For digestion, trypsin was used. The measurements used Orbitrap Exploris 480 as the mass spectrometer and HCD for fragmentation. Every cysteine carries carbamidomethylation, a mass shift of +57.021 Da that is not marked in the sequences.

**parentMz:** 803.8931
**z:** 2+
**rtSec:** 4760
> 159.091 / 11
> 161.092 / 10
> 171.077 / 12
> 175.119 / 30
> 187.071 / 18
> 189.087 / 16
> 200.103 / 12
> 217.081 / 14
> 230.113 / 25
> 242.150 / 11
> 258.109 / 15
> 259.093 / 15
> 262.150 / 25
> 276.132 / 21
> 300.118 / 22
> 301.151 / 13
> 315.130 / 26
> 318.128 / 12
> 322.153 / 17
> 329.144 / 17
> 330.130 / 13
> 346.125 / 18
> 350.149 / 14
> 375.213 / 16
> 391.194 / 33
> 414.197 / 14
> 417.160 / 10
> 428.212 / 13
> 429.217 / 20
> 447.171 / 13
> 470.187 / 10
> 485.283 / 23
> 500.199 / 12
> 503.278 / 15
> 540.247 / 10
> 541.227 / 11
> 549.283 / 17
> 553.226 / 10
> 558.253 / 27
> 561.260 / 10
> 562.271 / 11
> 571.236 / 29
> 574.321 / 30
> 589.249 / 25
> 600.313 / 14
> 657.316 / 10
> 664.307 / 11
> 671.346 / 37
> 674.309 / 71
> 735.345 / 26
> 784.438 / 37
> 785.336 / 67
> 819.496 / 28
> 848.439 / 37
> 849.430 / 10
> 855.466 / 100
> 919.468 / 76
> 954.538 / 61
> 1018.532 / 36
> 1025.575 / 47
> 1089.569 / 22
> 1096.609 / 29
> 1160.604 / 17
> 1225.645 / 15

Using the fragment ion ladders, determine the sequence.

The precursor at m/z 803.8931 with charge 2+ has a neutral mass of 1605.772 Da.

y series from the C-terminal end, starting value H2O + H+ (19.018):
y1 175.119: +156.101 = R
y2 322.153: +147.034 = M(+15.99)
y4 549.283: +227.130 = maybe A + R, or L/I + N, or Q + V; order not shown
y5 664.307: +115.024 = D
y6 735.345: +71.038 = A
y7 848.439: +113.094 = L/I
y8 919.468: +71.029 = A
y9 1018.532: +99.064 = V
y10 1089.569: +71.037 = A
y11 1160.604: +71.035 = A
Spacing between the final y ion and MH+: 446.17 = residues not identified by this step

b series from the N-terminal end, starting value H+ (1.007):
b2 189.087: +188.080 = maybe G + M, or S + T; order not shown
b3 318.128: +129.041 = E
b4 447.171: +129.043 = E
b6 589.249: +142.078 = a mass that would fit A + A

Reading, N- to C-terminus: <188.080>EEAAVALAD<227.130>M(ox)R (unresolved stretches are given as masses). L stands for leucine or isoleucine, which have the same mass.

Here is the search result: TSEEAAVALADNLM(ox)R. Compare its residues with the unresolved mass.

TS accounts for the 188.080 gap (calc. 188.080).
NL accounts for the 227.130 gap (calc. 227.127).
Calculated mass 1605.767 Da; observed 1605.772 Da.

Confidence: 99%
Fragment annotation:
a(2)	161.092
b(2)-H2O	171.077
y(1)	175.119
b(2)	189.087
internal AAV	242.150
b(3)-H2O	300.118
b(3)	318.128
y(2)	322.153
internal EEA	330.130
internal SEE	346.125
internal LADN	414.197
internal SEEA	417.160
b(4)	447.171
y(4)-CH4SO	485.283
b(5)-H2O	500.199
y(4)	549.283
b(6)-H2O	571.236
b(6)	589.249
y(5)-CH4SO	600.313
y(5)	664.307
y(6)-CH4SO	671.346
y(6)	735.345
y(7)	848.439
y(8)-CH4SO	855.466
y(8)	919.468
y(9)-CH4SO	954.538
y(9)	1018.532
y(10)-CH4SO	1025.575
y(10)	1089.569
y(11)-CH4SO	1096.609
y(11)	1160.604
y(12)-CH4SO	1225.645